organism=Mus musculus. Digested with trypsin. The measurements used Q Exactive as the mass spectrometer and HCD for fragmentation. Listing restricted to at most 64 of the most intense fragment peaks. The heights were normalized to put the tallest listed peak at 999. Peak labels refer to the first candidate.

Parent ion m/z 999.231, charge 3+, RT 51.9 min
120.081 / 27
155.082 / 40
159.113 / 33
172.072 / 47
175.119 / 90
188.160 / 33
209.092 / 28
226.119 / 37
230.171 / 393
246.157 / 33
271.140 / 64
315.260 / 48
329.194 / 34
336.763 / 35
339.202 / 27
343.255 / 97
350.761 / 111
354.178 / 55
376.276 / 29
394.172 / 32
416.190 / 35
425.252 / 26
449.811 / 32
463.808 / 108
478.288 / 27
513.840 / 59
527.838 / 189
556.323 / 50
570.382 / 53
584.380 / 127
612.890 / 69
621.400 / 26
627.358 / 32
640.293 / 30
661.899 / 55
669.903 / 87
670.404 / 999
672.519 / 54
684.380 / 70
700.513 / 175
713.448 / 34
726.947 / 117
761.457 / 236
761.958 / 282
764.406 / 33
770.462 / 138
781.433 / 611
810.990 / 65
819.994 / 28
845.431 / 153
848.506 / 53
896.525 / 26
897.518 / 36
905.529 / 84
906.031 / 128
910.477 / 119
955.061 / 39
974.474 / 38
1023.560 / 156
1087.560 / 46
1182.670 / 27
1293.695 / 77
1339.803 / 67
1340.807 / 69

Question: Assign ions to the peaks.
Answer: 175.119 [y1 +R], 246.157 [y2 +A], 845.431 [y9], 974.474 [y10 +E], 1087.560 [y11 +L], 343.255 [b1 +(tmt)-L], 700.513 [b2 +K(tmt)], 350.761 [b2(2+)], 463.808 [b4(2+) +PE], 527.838 [b5(2+) +Q], 584.380 [b6(2+) +L], 612.890 [b7(2+) +G], 1339.803 [b8 +D], 670.404 [b8(2+)], 726.947 [b9(2+) +I], 770.462 [b10(2+) +S], 819.994 [b11(2+) +V], 848.506 [b12(2+) +G], 905.529 [b13(2+) +N], 955.061 [b14(2+) +V], 329.194 [y3-CH4SO], 556.323 [y6-CH4SO], 627.358 [y7-CH4SO], 684.380 [y8-CH4SO], 781.433 [y9-CH4SO], 910.477 [y10-CH4SO], 1023.560 [y11-CH4SO], 1293.695 [y14-CH4SO], 761.457 [b10-H2O(2+)], 810.990 [b11-H2O(2+)], 896.525 [b13-H2O(2+)], 315.260 [a1], 672.519 [a2], 155.082 [int(PG)], 172.072 [int(GN)], 226.119 [int(PGA)], 271.140 [int(VGN)], 354.178 [int(PGAGA)], 640.293 [int(PEQLGD)], 230.171 [whole tag], 761.958 [b10-H2O(2+)+i], 906.031 [b13(2+)+i], 1340.807 [b8+i]

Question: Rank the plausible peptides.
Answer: (tmt)-LK(tmt)PEQLGDISVGNVLEPGAGAVM(ox)AR
Assignment confidence: secure

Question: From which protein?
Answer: 3-ketoacyl-CoA thiolase A, peroxisomal (Acaa1a, Q921H8), residues 78 to 102.

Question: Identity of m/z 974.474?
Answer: The ion y10 gives the peak at m/z 974.474; it corresponds to the last 10 residues (EPGAGAVMAR), charge 1+.

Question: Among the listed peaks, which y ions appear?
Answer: y1, y2, y9, y10 and y11.